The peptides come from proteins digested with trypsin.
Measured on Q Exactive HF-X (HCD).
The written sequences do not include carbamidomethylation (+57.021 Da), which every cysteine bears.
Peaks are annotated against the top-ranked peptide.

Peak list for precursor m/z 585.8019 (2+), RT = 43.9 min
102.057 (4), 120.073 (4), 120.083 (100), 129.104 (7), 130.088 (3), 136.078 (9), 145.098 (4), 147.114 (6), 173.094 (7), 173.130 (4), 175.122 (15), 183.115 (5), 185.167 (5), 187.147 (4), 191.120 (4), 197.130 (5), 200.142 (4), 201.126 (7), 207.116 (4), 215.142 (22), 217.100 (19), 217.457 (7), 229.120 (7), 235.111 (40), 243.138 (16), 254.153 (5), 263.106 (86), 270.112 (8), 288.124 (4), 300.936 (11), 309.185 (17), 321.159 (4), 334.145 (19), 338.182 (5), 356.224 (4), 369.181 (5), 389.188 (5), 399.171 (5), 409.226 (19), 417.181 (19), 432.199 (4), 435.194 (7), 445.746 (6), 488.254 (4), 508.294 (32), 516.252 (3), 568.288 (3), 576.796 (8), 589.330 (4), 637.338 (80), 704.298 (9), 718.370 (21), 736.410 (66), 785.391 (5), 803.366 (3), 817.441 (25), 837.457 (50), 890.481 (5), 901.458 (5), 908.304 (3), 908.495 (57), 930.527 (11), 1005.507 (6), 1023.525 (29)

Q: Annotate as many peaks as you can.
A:
102.06	imm E
120.08	imm F
136.08	imm Y
145.10	AT-28 internal
173.09	AT internal
173.13	TV-28 internal
175.12	y1
183.12	TV-18 internal
201.13	TV internal
229.12	VE internal
235.11	a2
263.11	b2
270.11	DAT-18 internal
288.12	DAT internal
321.16	y2-17
334.15	b3
409.23	y3
417.18	b4-18
435.19	b4
445.75	y8-18^2+
508.29	y4
516.25	b5-18
576.80	parent-18^2+
637.34	y5
736.41	y6
837.46	y7
890.48	y8-18
908.50	y8
1005.51	y9-18
1023.53	y9

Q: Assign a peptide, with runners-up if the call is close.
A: FDATVEVAYR (0.99)

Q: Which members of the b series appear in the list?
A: b2, b3 and b4.

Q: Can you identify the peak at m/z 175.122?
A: What appears at m/z 175.122 is y1, namely the last residue (R), charge 1+.